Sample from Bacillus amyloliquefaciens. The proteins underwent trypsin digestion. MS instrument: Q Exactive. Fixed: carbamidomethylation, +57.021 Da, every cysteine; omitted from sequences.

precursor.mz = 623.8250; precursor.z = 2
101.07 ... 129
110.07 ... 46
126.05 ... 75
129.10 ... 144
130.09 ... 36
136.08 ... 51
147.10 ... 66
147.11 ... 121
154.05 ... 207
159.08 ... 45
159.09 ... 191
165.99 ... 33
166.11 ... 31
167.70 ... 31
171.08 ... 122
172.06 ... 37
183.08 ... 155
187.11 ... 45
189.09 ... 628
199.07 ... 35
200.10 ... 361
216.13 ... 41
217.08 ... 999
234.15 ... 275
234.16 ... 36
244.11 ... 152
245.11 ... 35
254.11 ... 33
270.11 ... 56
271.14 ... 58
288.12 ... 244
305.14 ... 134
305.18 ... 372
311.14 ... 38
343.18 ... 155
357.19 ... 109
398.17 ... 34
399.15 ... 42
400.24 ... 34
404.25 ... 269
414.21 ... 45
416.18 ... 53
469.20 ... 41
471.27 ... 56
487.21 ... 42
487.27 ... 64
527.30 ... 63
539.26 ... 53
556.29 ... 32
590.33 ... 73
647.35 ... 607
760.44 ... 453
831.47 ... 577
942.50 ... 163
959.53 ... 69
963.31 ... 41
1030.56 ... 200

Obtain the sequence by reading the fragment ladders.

The 2+ precursor ion, m/z 623.8250, has neutral mass 1245.635 Da.

The y ions, taken from the C-terminus, build up from water plus a proton (19.018):
y1 147.11: +128.09 = K
y2 234.15: +87.04 = S
y3 305.18: +71.03 = A
y4 404.25: +99.07 = V
y5 590.33: +186.08 = W
y6 647.35: +57.02 = G
y7 760.44: +113.09 = L/I
y8 831.47: +71.03 = A
y9 959.53: +128.06 = Q
y10 1030.56: +71.03 = A
The last y ion falls 216.08 short of MH+, which corresponds to a gap that fits D + T, or E + S (order open)

b ladder from the N-terminus, baseline proton = 1.007:
b2 217.08: +216.07 = a gap that fits D + T, or E + S (order open)
b3 288.12: +71.04 = A
b4 416.18: +128.06 = Q
b5 487.21: +71.03 = A

That gives {216.07}AQALGWVASK; these steps do not settle the rest. Read L as L or I.

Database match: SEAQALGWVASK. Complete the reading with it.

The gap of 216.07 is SE, calculated 216.075.
The whole peptide comes to 1245.635 Da, against 1245.635 measured.

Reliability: 0.99
What each peak is:
101.07: Imm-Q
129.10: y1-H2O
130.09: y1-NH3
147.11: y1
159.08: int AS
159.09: Imm-W
189.09: a2
199.07: b2-H2O
200.10: int AQ
216.13: y2-H2O
217.08: b2
234.15: y2
244.11: int GW
270.11: b3-H2O
271.14: int AQA
288.12: b3
305.18: y3
343.18: int GWV
357.19: int LGW
398.17: b4-H2O
399.15: b4-NH3
404.25: y4
414.21: int GWVA
416.18: b4
469.20: b5-H2O
471.27: y9-H2O++
487.21: b5
590.33: y5
647.35: y6
760.44: y7
831.47: y8
942.50: y9-NH3
959.53: y9
1030.56: y10